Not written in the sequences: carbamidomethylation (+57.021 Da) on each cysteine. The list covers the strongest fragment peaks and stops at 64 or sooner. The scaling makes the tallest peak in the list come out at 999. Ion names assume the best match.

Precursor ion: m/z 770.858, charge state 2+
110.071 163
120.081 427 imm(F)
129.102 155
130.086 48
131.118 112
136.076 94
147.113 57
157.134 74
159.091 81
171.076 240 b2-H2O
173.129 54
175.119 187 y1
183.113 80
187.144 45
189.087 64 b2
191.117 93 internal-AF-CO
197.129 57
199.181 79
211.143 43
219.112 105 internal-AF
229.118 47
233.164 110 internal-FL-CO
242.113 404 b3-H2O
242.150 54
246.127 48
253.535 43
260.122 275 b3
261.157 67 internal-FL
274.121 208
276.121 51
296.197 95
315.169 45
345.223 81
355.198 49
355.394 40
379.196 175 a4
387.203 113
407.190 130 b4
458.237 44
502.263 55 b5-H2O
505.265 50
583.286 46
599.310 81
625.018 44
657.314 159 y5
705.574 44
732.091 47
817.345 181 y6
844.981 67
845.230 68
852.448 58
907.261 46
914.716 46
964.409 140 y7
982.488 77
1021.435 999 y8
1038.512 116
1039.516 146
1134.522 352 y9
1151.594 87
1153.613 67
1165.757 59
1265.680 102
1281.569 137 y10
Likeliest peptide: TSAFLGFCGFMFR
Certainty: secure, 99%
Other contenders: none
PTMs: only the fixed ones; Intensity explained: 56%; Bond coverage: 8 of 12

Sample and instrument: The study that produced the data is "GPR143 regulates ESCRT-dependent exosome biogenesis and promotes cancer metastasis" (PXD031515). The biological material was derived from Homo sapiens. Data were collected on Q Exactive.